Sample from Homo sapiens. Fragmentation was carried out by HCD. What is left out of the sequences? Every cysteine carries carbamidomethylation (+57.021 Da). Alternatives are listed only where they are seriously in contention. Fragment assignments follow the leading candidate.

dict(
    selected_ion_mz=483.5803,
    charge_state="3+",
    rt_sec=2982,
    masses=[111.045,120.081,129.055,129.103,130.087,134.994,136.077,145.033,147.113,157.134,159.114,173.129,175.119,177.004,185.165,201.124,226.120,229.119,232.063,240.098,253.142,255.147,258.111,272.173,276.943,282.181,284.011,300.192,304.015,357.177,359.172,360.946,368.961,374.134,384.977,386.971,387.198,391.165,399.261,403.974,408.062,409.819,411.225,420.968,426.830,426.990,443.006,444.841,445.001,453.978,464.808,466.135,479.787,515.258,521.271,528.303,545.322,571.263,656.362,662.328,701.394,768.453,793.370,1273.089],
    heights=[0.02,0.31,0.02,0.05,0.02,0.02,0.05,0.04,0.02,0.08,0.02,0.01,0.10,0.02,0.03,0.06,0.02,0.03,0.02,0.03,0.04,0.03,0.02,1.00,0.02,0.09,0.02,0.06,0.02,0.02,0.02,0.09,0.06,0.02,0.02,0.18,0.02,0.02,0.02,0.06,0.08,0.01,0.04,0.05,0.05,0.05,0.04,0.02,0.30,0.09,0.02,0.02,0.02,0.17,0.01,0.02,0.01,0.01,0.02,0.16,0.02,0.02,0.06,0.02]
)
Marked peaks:
mz,ion
272.173,y2+
120.081,F immonium
515.258,y4+
662.328,y5+
175.119,y1+
282.181,b3-H2O+
201.124,internal SL
793.370,y6+
300.192,b3+
229.119,internal VE
255.147,y2-NH3+
240.098,internal EQ-H2O
399.261,b4+
528.303,b5+
357.177,internal VEQ
387.198,y3+
159.114,a2+
656.362,b6+
391.165,internal FQD
258.111,internal EQ
173.129,internal SL-CO
ID: VSLVEQMFQDPR
Probability: 99%
Modified residues: none | Formula: C63H101N17O20S | Precursor error: +4.2 ppm | Share of listed intensity explained: 55% | Source protein: Histidine--tRNA ligase, mitochondrial (HARS2, P49590) | Protein positions: 278-289 | Precursor neutral mass: 1447.719 Da